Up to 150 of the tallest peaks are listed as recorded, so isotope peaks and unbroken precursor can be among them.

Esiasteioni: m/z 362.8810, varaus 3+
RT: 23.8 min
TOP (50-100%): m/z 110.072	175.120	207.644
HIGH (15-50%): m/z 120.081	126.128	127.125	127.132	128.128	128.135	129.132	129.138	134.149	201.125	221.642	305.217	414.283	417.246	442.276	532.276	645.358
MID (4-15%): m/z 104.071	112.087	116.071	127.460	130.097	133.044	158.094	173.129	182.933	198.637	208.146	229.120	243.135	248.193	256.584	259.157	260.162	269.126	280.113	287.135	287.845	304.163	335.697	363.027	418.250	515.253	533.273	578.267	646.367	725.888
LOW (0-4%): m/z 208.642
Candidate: TLARIDLER
ID confidence: 0.98
PTMs: none
Chemical formula: C46H83N15O15
Theoretical neutral mass: 1085.6193 Da
Share of listed intensity explained: 36%
Bond coverage: 5 of 8
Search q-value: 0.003
Protein's organism: Mus musculus
Residues whose order the peaks leave open: T1-R4
Peak identities: 112.09 -> R-NH3 immonium, 158.09 -> y1-NH3, 175.12 -> y1, 221.64 -> b4^2+, 287.14 -> y2-NH3, 304.16 -> y2, 335.70 -> b6^2+, 414.28 -> a4, 417.25 -> y3, 418.25 -> y3 M+1, 442.28 -> b4, 515.25 -> y4-NH3, 532.28 -> y4, 645.36 -> y5, 646.37 -> y5 M+1

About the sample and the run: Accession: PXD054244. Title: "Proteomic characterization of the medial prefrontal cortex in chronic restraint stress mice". In terms of species, the sample is from Mus musculus. The sample: material: medial prefrontal cortex. The digest was prepared with trypsin. The instrument used was Orbitrap Fusion Lumos.